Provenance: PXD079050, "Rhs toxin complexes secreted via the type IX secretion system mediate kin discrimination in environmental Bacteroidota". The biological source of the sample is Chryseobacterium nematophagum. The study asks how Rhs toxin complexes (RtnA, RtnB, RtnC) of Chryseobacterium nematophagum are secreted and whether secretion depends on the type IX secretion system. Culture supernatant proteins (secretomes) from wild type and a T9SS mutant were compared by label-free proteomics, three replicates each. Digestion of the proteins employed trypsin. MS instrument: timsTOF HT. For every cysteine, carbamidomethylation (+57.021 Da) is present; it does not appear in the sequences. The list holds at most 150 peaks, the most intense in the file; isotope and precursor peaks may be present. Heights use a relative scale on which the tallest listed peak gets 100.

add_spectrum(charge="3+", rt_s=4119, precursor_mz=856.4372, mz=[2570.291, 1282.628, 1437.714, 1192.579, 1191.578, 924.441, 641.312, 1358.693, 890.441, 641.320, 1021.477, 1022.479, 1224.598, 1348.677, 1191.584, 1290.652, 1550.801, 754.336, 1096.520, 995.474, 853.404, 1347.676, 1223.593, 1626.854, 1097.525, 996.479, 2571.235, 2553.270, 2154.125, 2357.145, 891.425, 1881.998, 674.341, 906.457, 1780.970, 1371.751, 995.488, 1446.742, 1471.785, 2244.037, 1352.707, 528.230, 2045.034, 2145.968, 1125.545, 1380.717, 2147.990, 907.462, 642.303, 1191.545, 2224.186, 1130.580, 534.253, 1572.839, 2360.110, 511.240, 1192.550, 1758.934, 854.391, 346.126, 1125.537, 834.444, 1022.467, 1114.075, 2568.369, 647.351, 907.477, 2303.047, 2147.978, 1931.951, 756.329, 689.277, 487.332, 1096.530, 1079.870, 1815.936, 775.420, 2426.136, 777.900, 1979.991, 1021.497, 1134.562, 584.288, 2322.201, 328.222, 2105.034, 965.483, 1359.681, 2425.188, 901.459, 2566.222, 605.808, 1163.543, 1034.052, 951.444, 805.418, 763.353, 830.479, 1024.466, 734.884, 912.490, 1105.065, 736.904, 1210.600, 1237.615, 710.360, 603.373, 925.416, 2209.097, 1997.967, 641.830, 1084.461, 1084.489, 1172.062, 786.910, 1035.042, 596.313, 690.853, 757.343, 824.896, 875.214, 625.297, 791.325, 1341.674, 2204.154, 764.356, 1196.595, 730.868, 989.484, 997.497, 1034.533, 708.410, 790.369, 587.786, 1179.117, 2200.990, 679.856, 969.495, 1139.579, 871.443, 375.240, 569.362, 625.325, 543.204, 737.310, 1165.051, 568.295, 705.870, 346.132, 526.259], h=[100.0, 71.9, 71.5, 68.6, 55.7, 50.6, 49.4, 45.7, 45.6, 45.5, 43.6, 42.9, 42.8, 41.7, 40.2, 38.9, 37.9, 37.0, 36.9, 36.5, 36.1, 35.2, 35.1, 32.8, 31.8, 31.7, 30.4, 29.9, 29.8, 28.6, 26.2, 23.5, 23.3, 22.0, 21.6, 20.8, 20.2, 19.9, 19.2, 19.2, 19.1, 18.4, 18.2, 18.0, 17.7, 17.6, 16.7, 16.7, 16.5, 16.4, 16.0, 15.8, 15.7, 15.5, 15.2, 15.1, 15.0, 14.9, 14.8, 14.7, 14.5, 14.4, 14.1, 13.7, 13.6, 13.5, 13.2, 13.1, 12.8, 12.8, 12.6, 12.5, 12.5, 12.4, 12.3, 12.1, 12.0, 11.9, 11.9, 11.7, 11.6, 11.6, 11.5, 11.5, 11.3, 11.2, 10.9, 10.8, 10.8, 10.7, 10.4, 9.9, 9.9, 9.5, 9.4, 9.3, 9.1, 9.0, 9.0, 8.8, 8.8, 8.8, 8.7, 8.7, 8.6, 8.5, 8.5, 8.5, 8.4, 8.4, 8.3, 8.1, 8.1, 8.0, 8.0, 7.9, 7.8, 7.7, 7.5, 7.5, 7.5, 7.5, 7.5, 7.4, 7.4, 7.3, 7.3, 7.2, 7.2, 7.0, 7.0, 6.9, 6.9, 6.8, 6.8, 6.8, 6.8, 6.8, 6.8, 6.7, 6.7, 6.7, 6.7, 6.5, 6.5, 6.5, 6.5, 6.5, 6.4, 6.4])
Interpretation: KVFNIDIANDLDITAAVNNYSEK
Posterior probability: 0.90
PTMs: none
Theoretical neutral mass: 2566.2915 Da
Precursor error: -0.7 ppm
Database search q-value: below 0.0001
Ions assigned: {"375.24": "b3", "526.26": "y4", "596.31": "y11-H2O^2", "679.86": "b12^2", "710.36": "y13-H2O^2", "737.31": "y6-NH3", "754.34": "y6", "777.90": "b14-H2O^2", "786.91": "b14^2", "824.90": "y15-H2O^2", "830.48": "b7", "853.40": "y7", "907.48": "b17^2", "924.44": "y8", "995.47": "y9", "996.48": "y9 isotope", "1096.53": "y10", "1130.58": "b10", "1191.58": "y11-H2O", "1192.58": "y11-NH3", "1341.67": "b12-NH3", "1358.69": "b12", "1437.71": "y13", "1471.79": "b13", "1572.84": "b14", "1626.85": "b15-NH3"}